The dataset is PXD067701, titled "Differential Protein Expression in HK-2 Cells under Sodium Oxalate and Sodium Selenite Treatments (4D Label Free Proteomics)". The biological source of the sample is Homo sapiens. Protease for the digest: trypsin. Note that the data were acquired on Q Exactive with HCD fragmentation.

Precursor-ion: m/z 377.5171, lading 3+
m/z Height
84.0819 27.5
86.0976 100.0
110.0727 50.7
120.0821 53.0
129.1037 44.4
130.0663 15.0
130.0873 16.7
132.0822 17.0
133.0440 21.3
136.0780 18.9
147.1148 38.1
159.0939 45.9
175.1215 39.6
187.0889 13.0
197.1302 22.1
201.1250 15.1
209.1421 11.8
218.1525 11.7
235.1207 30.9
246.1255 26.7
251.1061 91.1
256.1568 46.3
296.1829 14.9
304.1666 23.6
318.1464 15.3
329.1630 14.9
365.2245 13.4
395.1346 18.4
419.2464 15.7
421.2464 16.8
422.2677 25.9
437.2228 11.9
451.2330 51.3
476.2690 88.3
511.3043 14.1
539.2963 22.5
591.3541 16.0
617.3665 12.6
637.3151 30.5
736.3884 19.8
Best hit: C[Carbamidomethyl]PHVWFER (very strong)
Molecular formula: C52H71N15O12S
Matched intensity: 29%
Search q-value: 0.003
Residues whose order the peaks leave open: C1-P2
Assigned peaks: 110.0727: immonium H, 120.0821: immonium F, 133.0440: a1+, 159.0939: immonium W, 175.1215: y1+, 304.1666: y2+, 437.2228: y6++, 451.2330: y3+, 637.3151: y4+, 736.3884: y5+